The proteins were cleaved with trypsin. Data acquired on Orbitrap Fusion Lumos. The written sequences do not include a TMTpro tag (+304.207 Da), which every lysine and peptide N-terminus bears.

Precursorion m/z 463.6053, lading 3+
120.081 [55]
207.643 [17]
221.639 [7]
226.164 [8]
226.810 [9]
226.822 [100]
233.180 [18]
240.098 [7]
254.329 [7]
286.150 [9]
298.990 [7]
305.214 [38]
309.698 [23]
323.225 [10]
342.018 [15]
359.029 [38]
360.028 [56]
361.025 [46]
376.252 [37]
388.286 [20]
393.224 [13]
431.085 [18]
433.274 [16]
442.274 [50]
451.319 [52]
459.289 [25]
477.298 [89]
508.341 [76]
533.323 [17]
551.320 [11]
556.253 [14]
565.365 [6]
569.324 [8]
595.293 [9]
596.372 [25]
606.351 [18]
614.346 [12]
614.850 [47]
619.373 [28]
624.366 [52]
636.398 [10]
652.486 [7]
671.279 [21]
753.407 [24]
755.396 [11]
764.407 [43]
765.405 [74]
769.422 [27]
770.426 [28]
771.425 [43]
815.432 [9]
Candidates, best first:
1. ATFEQGK	0.98
Modified residues: only the fixed ones | Elemental formula: C50[13C]14H103N11[15N]4O18 | Monoisotopic mass: 1387.7957 Da | Error: -1.1 ppm | Matched intensity: 38% | Backbone bonds with an ion: 6 of 6 | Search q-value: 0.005 | Order not fixed by the main ion series: none
Fragment assignments: {"120.08": "imm F", "226.16": "y1²⁺", "305.21": "intact tag", "376.25": "b1", "451.32": "y1", "459.29": "b2-H2O", "477.30": "b2", "508.34": "y2", "596.37": "a3", "606.35": "b3-H2O", "619.37": "y3-NH3", "624.37": "b3", "636.40": "y3", "753.41": "b4"}